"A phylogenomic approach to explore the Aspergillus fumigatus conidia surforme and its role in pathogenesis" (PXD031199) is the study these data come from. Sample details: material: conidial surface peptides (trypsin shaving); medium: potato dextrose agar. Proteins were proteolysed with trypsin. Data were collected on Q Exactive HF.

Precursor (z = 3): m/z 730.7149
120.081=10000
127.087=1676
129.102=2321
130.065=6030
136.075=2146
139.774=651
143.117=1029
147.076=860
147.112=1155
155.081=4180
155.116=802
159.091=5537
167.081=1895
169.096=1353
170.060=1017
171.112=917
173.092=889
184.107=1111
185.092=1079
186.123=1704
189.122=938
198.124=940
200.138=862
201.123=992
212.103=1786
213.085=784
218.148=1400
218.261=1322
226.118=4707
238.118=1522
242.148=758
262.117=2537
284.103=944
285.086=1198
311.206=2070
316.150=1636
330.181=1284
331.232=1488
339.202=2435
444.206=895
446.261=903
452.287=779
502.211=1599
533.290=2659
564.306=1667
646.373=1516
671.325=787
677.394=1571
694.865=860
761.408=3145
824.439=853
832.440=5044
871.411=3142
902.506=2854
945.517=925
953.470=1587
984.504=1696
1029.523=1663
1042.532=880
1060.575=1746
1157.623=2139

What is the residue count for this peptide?
Residue count: 21.

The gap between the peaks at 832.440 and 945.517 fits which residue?
Between the peaks lies a gap of 113.077, matching leucine or isoleucine (L/I), for which the residue mass is 113.084.

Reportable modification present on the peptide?
The answer is no.

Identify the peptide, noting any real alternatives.
* AEDKTTPAGIFNLADISDLAK - 99%

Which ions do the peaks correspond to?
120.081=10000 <immonium F>
127.087=1676 <?>
129.102=2321 <y1-18>
130.065=6030 <?>
136.075=2146 <?>
139.774=651 <?>
143.117=1029 <?>
147.076=860 <?>
147.112=1155 <y1>
155.081=4180 <?>
155.116=802 <?>
159.091=5537 <?>
167.081=1895 <?>
169.096=1353 <?>
170.060=1017 <?>
171.112=917 <?>
173.092=889 <a2>
184.107=1111 <?>
185.092=1079 <?>
186.123=1704 <?>
189.122=938 <?>
198.124=940 <?>
200.138=862 <y2-18>
201.123=992 <y2-17>
212.103=1786 <?>
213.085=784 <?>
218.148=1400 <y2>
218.261=1322 <?>
226.118=4707 <internal PAG>
238.118=1522 <?>
242.148=758 <internal AGI>
262.117=2537 <?>
284.103=944 <?>
285.086=1198 <?>
311.206=2070 <?>
316.150=1636 <internal DIS>
330.181=1284 <?>
331.232=1488 <y3>
339.202=2435 <internal PAGI>
444.206=895 <b4>
446.261=903 <y4>
452.287=779 <?>
502.211=1599 <?>
533.290=2659 <y5>
564.306=1667 <?>
646.373=1516 <y6>
671.325=787 <?>
677.394=1571 <?>
694.865=860 <?>
761.408=3145 <?>
824.439=853 <?>
832.440=5044 <y8>
871.411=3142 <b9>
902.506=2854 <?>
945.517=925 <y9>
953.470=1587 <?>
984.504=1696 <?>
1029.523=1663 <?>
1042.532=880 <y10-17>
1060.575=1746 <?>
1157.623=2139 <?>

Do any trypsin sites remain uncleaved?
Missed sites: 1, after K4.